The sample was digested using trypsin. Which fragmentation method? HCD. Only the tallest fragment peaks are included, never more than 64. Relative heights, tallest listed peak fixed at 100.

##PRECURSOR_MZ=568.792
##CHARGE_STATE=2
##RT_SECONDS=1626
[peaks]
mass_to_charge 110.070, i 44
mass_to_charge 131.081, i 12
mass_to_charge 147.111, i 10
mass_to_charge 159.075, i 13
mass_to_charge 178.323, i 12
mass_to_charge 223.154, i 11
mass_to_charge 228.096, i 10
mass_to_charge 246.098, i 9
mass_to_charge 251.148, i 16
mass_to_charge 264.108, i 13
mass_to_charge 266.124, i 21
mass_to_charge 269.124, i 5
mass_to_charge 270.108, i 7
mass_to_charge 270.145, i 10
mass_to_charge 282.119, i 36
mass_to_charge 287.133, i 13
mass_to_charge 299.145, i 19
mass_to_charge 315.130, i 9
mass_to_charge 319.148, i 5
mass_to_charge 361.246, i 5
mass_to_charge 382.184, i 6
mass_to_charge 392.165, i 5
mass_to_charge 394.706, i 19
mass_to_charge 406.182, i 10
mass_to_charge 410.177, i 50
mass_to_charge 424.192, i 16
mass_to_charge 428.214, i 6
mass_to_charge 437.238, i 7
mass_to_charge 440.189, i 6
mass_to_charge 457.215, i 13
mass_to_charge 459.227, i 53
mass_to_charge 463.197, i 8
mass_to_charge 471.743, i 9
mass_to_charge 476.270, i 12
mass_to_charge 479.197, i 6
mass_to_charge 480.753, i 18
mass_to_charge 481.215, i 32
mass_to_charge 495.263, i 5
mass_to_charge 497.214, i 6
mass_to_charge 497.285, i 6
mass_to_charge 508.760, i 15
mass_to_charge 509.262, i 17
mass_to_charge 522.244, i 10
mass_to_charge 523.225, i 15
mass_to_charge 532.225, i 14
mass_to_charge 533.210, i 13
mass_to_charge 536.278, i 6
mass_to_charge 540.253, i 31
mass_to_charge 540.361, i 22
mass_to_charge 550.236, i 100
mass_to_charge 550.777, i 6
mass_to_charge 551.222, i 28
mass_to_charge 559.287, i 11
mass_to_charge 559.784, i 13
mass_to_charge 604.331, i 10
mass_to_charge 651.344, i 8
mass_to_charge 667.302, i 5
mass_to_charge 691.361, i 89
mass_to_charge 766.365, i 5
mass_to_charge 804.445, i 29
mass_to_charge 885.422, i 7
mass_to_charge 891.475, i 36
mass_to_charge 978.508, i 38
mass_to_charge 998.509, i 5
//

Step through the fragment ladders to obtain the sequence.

From precursor m/z 568.792 and charge 2+, the neutral mass comes to 1135.569 Da.

Beginning at water plus a proton (19.018), read the y ions from the C-terminus:
y1 147.111: +128.093 = K
y3 361.246: +214.135 = maybe L/I + T; order not shown
y4 476.270: +115.024 = D
y5 604.331: +128.061 = Q
y6 691.361: +87.030 = S
y7 804.445: +113.084 = L/I
y8 891.475: +87.030 = S
y9 978.508: +87.033 = S
Step from the last y ion to MH+: 158.07 = maybe A + S, or G + T; order not shown

Together the steps give {158.07}SSLSQD{214.135}K, with each open stretch written as its mass. L is written for L/I.

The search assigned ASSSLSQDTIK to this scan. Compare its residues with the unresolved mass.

AS accounts for the 158.07 gap (calc. 158.069).
TI accounts for the 214.135 gap (calc. 214.132).
The peptide's calculated mass is 1135.572 Da.

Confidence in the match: confident
Marked peaks: y1 = 147.111 | y3 = 361.246 | y4 = 476.270 | y5 = 604.331 | y6 = 691.361 | y7 = 804.445 | y8 = 891.475 | y9 = 978.508 | b2 = 159.075 | y8-18^2 = 437.238 | y9-18^2 = 480.753 | b3-18 = 228.096 | b4-18 = 315.130 | b5-18 = 428.214 | a2 = 131.081 | prec-18^2 = 559.784